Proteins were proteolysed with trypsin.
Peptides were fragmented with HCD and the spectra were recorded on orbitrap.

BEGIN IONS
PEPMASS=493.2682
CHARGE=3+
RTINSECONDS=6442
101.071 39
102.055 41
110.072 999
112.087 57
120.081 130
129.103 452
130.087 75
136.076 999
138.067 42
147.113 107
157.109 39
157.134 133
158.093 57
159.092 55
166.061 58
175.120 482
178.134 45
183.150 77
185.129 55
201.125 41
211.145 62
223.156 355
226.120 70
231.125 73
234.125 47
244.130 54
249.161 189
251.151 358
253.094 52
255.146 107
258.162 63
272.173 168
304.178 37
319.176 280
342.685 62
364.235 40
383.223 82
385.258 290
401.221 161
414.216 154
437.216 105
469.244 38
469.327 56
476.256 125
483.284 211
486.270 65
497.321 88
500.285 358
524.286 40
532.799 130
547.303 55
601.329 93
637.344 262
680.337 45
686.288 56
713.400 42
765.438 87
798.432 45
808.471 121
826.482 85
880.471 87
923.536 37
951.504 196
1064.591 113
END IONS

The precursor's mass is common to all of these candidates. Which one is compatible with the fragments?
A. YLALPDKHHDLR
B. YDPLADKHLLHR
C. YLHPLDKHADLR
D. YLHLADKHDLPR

Select D (YLHLADKHDLPR). Tally of matched b and y ions: 3 for A, 1 for B, 5 for C and 15 for D.

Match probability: 99%
Ions assigned:
immonium H	110.072
immonium R-NH3	112.087
immonium Y	136.076
y1-H2O	157.109
int. LA-CO	157.134
y1-NH3	158.093
y1	175.120
int. LP-CO	183.150
int. LA	185.129
int. LP	211.145
int. LH-CO	223.156
int. DK	244.130
a2	249.161
int. LH	251.151
int. HD	253.094
y2-NH3	255.146
y2	272.173
y5++	319.176
int. LHL	364.235
y6++	383.223
y3	385.258
y10+++	401.221
b3	414.216
int. HLAD	437.216
y8++	476.256
y4	500.285
y9-NH3++	524.286
y9++	532.799
y10++	601.329
y5	637.344
y6	765.438
y7	880.471
y8	951.504
y9	1064.591